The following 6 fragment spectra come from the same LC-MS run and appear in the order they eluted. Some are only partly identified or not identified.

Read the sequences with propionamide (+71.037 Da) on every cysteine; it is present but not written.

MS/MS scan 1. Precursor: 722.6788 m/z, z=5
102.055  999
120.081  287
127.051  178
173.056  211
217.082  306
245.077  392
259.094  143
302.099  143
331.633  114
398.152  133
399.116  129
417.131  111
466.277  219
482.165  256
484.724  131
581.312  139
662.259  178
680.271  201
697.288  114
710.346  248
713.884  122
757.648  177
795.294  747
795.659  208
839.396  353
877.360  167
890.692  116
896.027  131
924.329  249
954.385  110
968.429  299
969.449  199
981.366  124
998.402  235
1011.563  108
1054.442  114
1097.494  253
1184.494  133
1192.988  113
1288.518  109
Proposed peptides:
1. GDDHGPTDEGDEDFQSHQDN[Deamidated]GEEEEEEDYRK	75%
2. GDDHGPTDEGDEDFQSHQ[Deamidated]DNGEEEEEEDYRK	10%
3. another sequence or form	15%
Localization is not certain.
Ion assignments, taking the likeliest candidate: 466.277 (y3) | 581.312 (y4) | 710.346 (y5) | 839.396 (y6) | 968.429 (y7) | 484.724 (y7++) | 1097.494 (y8) | 954.385 (y15++) | 1192.988 (y19++) | 795.659 (y19+++) | 896.027 (y22+++) | 173.056 (b2) | 482.165 (b5) | 680.271 (b7) | 795.294 (b8) | 398.152 (b8++) | 924.329 (b9) | 981.366 (b10) | 877.360 (y14-NH3++) | 662.259 (b7-H2O) | 331.633 (b7-H2O++) | 217.082 (int. TD) | 245.077 (int. DE) | 259.094 (int. EE) | 302.099 (int. DEG) | 417.131 (int. DEGD) | 102.055 (imm(E)) | 120.081 (imm(F))

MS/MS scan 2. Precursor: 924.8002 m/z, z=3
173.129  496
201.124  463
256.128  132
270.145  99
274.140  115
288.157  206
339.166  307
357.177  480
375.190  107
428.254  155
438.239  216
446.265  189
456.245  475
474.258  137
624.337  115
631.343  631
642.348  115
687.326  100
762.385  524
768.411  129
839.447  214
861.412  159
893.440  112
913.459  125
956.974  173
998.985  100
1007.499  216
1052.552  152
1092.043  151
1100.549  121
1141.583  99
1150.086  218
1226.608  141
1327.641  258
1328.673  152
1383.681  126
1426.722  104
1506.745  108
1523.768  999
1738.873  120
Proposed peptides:
1. SLSSVVSVTSSSQPVTCNVAHPATNTK	99%
Ion assignments: 631.343 (y6) | 768.411 (y7) | 839.447 (y8) | 1052.552 (y10) | 1226.608 (y11) | 1327.641 (y12) | 1426.722 (y13) | 1523.768 (y14) | 762.385 (y14++) | 1738.873 (y16) | 913.459 (y17++) | 956.974 (y18++) | 1007.499 (y19++) | 1100.549 (y21++) | 1150.086 (y22++) | 201.124 (b2) | 288.157 (b3) | 375.190 (b4) | 474.258 (b5) | 1506.745 (y14-NH3) | 861.412 (y16-NH3++) | 998.985 (y19-NH3++) | 1092.043 (y21-NH3++) | 1141.583 (y22-NH3++) | 270.145 (b3-H2O) | 357.177 (b4-H2O) | 456.245 (b5-H2O) | 642.348 (b7-H2O) | 1328.673 (b14-H2O) | 173.129 (a2) | 446.265 (a5) | 274.140 (int. SSV)

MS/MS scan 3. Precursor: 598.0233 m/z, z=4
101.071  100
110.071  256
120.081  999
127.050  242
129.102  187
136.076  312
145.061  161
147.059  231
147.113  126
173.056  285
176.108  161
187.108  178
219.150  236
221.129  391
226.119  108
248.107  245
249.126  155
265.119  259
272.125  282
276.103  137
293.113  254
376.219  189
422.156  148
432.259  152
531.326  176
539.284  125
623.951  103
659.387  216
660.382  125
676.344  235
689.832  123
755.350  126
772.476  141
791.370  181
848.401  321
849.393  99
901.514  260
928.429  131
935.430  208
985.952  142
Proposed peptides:
1. GDVFTCSVMHEALHN[Deamidated]HYTQK	99%
Ion assignments: 147.113 (y1) | 376.219 (y3) | 539.284 (y4) | 676.344 (y5) | 226.119 (y5+++) | 791.370 (y6) | 928.429 (y7) | 689.832 (y11++) | 755.350 (y12++) | 848.401 (y14++) | 935.430 (y15++) | 623.951 (y15+++) | 985.952 (y16++) | 173.056 (b2) | 272.125 (b3) | 129.102 (y1-H2O) | 145.061 (a2) | 187.108 (int. SV) | 221.129 (int. FT-CO) | 248.107 (int. TC-CO) | 249.126 (int. FT) | 265.119 (int. YT) | 276.103 (int. TC) | 101.071 (imm(Q)) | 110.071 (imm(H)) | 120.081 (imm(F)) | 136.076 (imm(Y))

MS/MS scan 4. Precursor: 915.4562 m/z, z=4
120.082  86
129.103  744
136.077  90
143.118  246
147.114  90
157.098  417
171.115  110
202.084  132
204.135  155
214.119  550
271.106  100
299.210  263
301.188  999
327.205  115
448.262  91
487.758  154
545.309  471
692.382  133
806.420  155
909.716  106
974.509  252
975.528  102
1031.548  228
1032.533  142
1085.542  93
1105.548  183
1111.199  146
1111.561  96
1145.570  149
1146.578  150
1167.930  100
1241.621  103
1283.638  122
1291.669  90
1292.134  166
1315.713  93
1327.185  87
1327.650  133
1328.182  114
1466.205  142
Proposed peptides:
1. GVGLNSSLNYATSGKPEHLGSTGN[Deamidated]GLNGPANFPFPGK as its M+1 isotope	40%
2. GVGLNSSLNYATSGKPEHLGSTGNGLN[Deamidated]GPANFPFPGK as its M+1 isotope	25%
3. GVGLN[Deamidated]SSLNYATSGKPEHLGSTGNGLNGPANFPFPGK as its M+1 isotope	10%
4. GVGLNSSLN[Deamidated]YATSGKPEHLGSTGNGLNGPANFPFPGK as its M+1 isotope	10%
5. another sequence or form	15%
Ion assignments, taking the likeliest candidate: 147.114 (y1) | 204.135 (y2) | 301.188 (y3) | 448.262 (y4) | 545.309 (y5) | 692.382 (y6) | 806.420 (y7) | 974.509 (y9) | 487.758 (y9++) | 1031.548 (y10) | 1145.570 (y11) | 1111.199 (y33+++) | 157.098 (b2) | 214.119 (b3) | 327.205 (b4) | 1241.621 (y12-NH3) | 1105.548 (b23-H2O++) | 129.103 (a2) | 299.210 (a4) | 143.118 (int. GL-CO) | 171.115 (int. GL) | 202.084 (int. NS) | 120.082 (imm(F)) | 136.077 (imm(Y)) | 1146.578 (y11 13C)

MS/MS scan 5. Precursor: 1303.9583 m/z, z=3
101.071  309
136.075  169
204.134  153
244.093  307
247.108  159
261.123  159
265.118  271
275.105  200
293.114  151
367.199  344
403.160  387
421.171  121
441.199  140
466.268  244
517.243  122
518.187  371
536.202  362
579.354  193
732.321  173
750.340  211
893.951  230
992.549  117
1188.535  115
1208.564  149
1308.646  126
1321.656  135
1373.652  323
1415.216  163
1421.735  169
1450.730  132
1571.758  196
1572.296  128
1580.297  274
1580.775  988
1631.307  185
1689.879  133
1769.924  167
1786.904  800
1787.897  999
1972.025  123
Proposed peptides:
1. EYQDLTPYAN[Deamidated]ALEENWGKPPGNLNSDGENLLVYGK	50%
2. EYQDLTPYANALEEN[Deamidated]WGKPPGNLNSDGENLLVYGK	30%
3. another sequence or form	20%
Localization is not certain.
Ion assignments, taking the likeliest candidate: 204.134 (y2) | 367.199 (y3) | 466.268 (y4) | 579.354 (y5) | 992.549 (y9) | 1308.646 (y12) | 1421.735 (y13) | 1689.879 (y16) | 1786.904 (y17) | 893.951 (y17++) | 1972.025 (y19) | 1415.216 (y26++) | 1450.730 (y27++) | 1580.775 (y29++) | 1631.307 (y30++) | 293.114 (b2) | 421.171 (b3) | 536.202 (b4) | 750.340 (b6) | 1571.758 (y29-H2O++) | 275.105 (b2-H2O) | 403.160 (b3-H2O) | 518.187 (b4-H2O) | 732.321 (b6-H2O) | 265.118 (a2) | 244.093 (int. QD) | 261.123 (int. PY) | 101.071 (imm(Q)) | 136.075 (imm(Y)) | 1787.897 (y17 13C)

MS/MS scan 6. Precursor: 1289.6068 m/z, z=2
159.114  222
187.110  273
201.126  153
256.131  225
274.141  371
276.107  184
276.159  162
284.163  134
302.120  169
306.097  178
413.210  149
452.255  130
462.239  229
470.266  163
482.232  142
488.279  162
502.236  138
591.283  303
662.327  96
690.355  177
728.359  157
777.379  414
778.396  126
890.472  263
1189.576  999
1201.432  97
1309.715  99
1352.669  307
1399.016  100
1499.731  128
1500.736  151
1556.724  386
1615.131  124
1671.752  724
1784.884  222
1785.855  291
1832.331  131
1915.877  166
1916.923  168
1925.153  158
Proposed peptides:
1. SVSLTCMIN[Deamidated]GFYPSDISVEWEK as its M+1 isotope	90%
Ion assignments: 276.159 (y2) | 462.239 (y3) | 591.283 (y4) | 690.355 (y5) | 777.379 (y6) | 890.472 (y7) | 1189.576 (y10) | 1352.669 (y11) | 1499.731 (y12) | 1556.724 (y13) | 1671.752 (y14) | 1784.884 (y15) | 1915.877 (y16) | 187.110 (b2) | 274.141 (b3) | 488.279 (b5) | 662.327 (b6) | 256.131 (b3-H2O) | 470.266 (b5-H2O) | 159.114 (a2) | 201.126 (int. SL) | 306.097 (int. CM) | 413.210 (int. PSDI) | 502.236 (int. SVEW) | 1500.736 (y12 13C)

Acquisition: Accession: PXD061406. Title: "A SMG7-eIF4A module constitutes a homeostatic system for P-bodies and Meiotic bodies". Sample species: Arabidopsis thaliana. Proteolysis: trypsin. The mass spectrometer used was LTQ Orbitrap Elite, with HCD as the fragmentation method.